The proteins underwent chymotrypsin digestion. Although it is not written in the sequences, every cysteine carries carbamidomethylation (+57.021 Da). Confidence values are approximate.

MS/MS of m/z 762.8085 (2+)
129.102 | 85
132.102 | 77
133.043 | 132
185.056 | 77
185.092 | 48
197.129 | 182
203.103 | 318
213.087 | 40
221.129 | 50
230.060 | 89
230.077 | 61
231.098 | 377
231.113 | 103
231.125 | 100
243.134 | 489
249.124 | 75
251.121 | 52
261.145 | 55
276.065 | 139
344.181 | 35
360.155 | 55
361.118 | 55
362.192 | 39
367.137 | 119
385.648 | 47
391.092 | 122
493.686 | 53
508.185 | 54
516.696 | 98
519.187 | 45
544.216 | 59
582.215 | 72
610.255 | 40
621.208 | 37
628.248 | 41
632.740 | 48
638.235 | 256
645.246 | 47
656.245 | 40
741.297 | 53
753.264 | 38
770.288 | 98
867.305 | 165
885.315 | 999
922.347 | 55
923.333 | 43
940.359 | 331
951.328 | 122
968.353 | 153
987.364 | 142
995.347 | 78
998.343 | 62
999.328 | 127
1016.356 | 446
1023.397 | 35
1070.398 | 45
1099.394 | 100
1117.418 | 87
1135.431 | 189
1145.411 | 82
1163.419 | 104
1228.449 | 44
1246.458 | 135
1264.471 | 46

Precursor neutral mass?
Applying (m/z − 1.00728) × 2 yields 1523.602 Da.

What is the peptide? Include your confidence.
CDDKHNDMFTEL
Probability: 99%

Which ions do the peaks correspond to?
132.10: y(1)
133.04: a(1)
203.10: int TE-28
213.09: int TE-18
221.13: int FT-28
230.08: int ND
231.10: int TE
231.11: int FT-18
243.13: y(2)-18
249.12: int FT
261.15: y(2)
276.07: b(2)
344.18: y(3)-18
361.12: int NDM
362.19: y(3)
367.14: int HND
385.65: b(6)^2
391.09: b(3)
508.19: int NDMF
519.19: b(4)
582.22: b(9)^2
628.25: a(5)
632.74: b(10)^2
638.24: b(5)-18
656.25: b(5)
753.26: b(6)-17
770.29: b(6)
867.31: b(7)-18
885.32: b(7)
998.34: b(8)-18
999.33: b(8)-17
1016.36: b(8)
1135.43: a(9)
1145.41: b(9)-18
1163.42: b(9)
1246.46: b(10)-18
1264.47: b(10)

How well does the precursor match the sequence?
The calculated m/z comes out at 762.8083, for an error of +0.2 ppm.

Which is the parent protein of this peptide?
Adenosine kinase (adk-1, Q93934), residues 41 to 52.